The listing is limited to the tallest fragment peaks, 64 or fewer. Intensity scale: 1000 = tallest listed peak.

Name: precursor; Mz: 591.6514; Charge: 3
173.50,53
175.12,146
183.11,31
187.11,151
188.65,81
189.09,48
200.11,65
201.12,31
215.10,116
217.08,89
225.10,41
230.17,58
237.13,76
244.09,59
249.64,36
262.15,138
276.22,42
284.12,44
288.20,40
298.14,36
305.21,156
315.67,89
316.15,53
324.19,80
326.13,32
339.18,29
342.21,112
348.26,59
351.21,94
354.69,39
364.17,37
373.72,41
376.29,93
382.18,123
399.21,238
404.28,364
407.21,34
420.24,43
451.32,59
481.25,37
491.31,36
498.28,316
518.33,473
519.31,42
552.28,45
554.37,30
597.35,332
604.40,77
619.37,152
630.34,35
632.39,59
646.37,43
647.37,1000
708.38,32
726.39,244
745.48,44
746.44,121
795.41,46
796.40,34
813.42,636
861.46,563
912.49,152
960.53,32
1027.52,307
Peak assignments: 175.12 (y(1)) | 262.15 (y(2)) | 399.21 (y(3)) | 200.11 (y(3)++) | 498.28 (y(4)) | 249.64 (y(4)++) | 597.35 (y(5)) | 726.39 (y(6)) | 813.42 (y(7)) | 407.21 (y(7)++) | 912.49 (y(8)) | 1027.52 (y(9)) | 404.28 (b(1)) | 518.33 (b(2)) | 647.37 (b(3)) | 746.44 (b(4)) | 861.46 (b(5)) | 960.53 (b(6)) | 382.18 (y(3)-NH3) | 481.25 (y(4)-NH3) | 708.38 (y(6)-H2O) | 354.69 (y(6)-H2O++) | 795.41 (y(7)-H2O) | 796.40 (y(7)-NH3) | 630.34 (b(3)-NH3) | 376.29 (a(1)) | 619.37 (a(3)) | 187.11 (int VS) | 189.09 (int SE-CO) | 215.10 (int VD) | 217.08 (int SE) | 225.10 (int HS) | 237.13 (int VH) | 244.09 (int NE) | 298.14 (int VSE-H2O) | 316.15 (int VSE) | 305.21 (cleaved tag)
Peptide matches:
* (+304.21)-VNEVDVSEVVHSR (confidence 0.99)
Formula: C69[13C]7H126N20[15N]2O26
Calculated mass: 1771.9389 Da
Precursor mass error: -3.7 ppm
Explained intensity: 82%
Organism: Rattus norvegicus
Order taken from the database: none

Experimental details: Organism of origin: Rattus norvegicus. Sample details: material: whole brain. The sample was digested using trypsin. Which instrument and fragmentation? Orbitrap Fusion and HCD.